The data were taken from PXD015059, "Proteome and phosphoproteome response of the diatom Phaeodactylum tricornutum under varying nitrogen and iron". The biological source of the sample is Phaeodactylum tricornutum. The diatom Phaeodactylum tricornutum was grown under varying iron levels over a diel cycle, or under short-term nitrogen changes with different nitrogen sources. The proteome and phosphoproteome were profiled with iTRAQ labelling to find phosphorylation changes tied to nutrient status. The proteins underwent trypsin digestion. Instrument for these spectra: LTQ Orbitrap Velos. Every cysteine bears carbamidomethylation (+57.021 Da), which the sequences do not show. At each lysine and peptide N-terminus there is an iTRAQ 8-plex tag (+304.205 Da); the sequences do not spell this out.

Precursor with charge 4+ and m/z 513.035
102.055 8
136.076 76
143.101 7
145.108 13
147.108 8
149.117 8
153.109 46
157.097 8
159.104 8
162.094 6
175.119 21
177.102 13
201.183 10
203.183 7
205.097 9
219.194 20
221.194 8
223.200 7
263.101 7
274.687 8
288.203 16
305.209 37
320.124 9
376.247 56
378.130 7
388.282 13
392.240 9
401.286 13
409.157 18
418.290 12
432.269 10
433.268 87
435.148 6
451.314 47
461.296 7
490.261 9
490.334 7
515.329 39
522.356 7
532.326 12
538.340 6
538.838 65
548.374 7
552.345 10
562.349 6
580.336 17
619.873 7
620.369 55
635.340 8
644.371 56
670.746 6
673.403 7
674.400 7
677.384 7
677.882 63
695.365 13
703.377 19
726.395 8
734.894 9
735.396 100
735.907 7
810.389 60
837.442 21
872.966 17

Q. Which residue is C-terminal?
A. Residue: arginine (R).

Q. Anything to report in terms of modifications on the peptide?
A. No, none to report.

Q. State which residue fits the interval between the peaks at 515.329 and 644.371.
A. The gap amounts to 129.042; the matching residue is glutamate (E) at residue mass 129.043.

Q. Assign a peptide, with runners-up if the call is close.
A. AGFDDYKENILR
Conf.: 99%

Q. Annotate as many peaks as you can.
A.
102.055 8 Imm-E
136.076 76 Imm-Y
143.101 7 unknown
145.108 13 unknown
147.108 8 unknown
149.117 8 unknown
153.109 46 unknown
157.097 8 unknown
159.104 8 unknown
162.094 6 unknown
175.119 21 y1
177.102 13 GF-CO internal
201.183 10 unknown
203.183 7 unknown
205.097 9 GF internal
219.194 20 unknown
221.194 8 unknown
223.200 7 unknown
263.101 7 FD internal
274.687 8 unknown
288.203 16 y2
305.209 37 cleaved tag
320.124 9 GFD internal
376.247 56 b1
378.130 7 FDD internal
388.282 13 unknown
392.240 9 unknown
401.286 13 y3
409.157 18 unknown
418.290 12 unknown
432.269 10 unknown
433.268 87 b2
435.148 6 GFDD internal
451.314 47 unknown
461.296 7 unknown
490.261 9 unknown
490.334 7 unknown
515.329 39 y4
522.356 7 unknown
532.326 12 unknown
538.340 6 unknown
538.838 65 y6++
548.374 7 unknown
552.345 10 a3
562.349 6 KE internal
580.336 17 b3
619.873 7 unknown
620.369 55 y7++
635.340 8 unknown
644.371 56 y5
670.746 6 unknown
673.403 7 unknown
674.400 7 unknown
677.384 7 unknown
677.882 63 y8++
695.365 13 b4
703.377 19 b7++
726.395 8 y9-H2O++
734.894 9 unknown
735.396 100 y9++
735.907 7 unknown
810.389 60 b5
837.442 21 y11++
872.966 17 unknown

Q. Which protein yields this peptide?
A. ABC transporter domain-containing protein (PHATRDRAFT_51174, B7G8Y2), residues 572 to 583.

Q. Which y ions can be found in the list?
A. y1, y2, y3, y4, y5, y6, y7, y8, y9 and y11.

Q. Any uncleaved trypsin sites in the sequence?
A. Yes, 1; the enzyme did not cut after K7.

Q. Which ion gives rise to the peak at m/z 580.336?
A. It is b3 at m/z 580.336: the first 3 residues (AGF), charge 1+.